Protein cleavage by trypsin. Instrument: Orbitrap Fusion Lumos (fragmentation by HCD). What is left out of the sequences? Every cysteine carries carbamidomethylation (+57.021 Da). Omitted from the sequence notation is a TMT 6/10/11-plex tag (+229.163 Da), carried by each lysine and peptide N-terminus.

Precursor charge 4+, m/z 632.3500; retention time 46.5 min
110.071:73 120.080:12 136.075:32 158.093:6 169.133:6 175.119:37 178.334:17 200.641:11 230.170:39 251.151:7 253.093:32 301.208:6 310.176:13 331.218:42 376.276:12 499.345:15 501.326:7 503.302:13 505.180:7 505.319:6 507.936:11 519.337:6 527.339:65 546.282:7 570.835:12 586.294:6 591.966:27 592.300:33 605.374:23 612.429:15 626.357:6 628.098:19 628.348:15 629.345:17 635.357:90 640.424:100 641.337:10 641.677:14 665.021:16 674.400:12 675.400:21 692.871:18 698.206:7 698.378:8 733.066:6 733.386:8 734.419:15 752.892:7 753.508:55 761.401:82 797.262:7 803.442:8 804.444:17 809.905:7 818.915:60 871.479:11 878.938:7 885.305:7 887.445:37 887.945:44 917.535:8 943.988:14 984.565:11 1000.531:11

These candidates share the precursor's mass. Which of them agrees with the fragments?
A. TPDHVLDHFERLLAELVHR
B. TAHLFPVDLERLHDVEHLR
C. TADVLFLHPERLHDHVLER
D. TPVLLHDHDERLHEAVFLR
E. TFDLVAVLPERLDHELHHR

TPVLLHDHDERLHEAVFLR, choice D. Per candidate, the matched b and y ions number 2 for A, 2 for B, 2 for C, 24 for D and 2 for E.

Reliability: 99%
Explained peaks:
immonium H: 110.07
immonium F: 120.08
y1-NH3+: 158.09
y1+: 175.12
intact tag: 230.17
internal-LH: 251.15
internal-HD: 253.09
b1+: 331.22
a3+: 499.35
b7++: 503.30
internal-HDHD: 505.18
y12+++: 507.94
b3+: 527.34
y13+++: 546.28
y9++: 570.84
y14+++: 591.97
y14+++ iso1: 592.30
y5+: 605.37
a4+: 612.43
y10-H2O++: 626.36
p-NH3++++: 628.10
p-NH3++++ iso1: 628.35
b9++: 629.35
y10++: 635.36
b4+: 640.42
b14+++: 641.34
b14+++ iso1: 641.68
b15+++: 665.02
y11++: 692.87
y6+: 734.42
y12-NH3++: 752.89
b5+: 753.51
y12++: 761.40
y13-H2O++: 809.91
y13++: 818.92
y7+: 871.48
y14-NH3++: 878.94
y14++: 887.45
y14++ iso1: 887.95
y15++: 943.99
y8+: 984.57
y16++: 1000.53